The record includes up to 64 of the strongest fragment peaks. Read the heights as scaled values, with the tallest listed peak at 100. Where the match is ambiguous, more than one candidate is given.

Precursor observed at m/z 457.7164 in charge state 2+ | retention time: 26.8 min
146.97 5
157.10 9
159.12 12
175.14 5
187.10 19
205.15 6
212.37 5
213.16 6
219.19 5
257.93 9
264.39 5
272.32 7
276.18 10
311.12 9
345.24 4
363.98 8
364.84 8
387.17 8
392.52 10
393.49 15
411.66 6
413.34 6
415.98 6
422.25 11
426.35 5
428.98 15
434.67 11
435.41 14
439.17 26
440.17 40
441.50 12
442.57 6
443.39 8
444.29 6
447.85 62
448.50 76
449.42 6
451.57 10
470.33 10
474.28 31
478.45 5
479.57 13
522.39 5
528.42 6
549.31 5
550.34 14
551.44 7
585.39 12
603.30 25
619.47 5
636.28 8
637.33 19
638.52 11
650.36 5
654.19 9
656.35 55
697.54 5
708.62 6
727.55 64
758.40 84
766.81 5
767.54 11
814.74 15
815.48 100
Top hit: VGN(deam)DYFAK [very strong]
Error: +0.1 ppm; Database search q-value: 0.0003
Assignments: 157.10 [b2], 272.32 [b3], 387.17 [b4], 448.50 [prec-H2O++], 528.42 [y4], 550.34 [b5], 551.44 [b5 13C], 697.54 [b6], 758.40 [y6], 815.48 [y7]

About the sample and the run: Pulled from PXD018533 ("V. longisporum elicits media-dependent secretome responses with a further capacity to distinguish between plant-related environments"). The specimen is from Verticillium longisporum. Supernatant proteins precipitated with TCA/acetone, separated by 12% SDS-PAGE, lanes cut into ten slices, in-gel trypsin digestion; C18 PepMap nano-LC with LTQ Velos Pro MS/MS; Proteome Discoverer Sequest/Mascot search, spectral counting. Peptides were produced with trypsin as the protease. Acquired on LTQ Orbitrap Velos with CID. Fragment masses are of low resolution, good to about 0.5 m/z.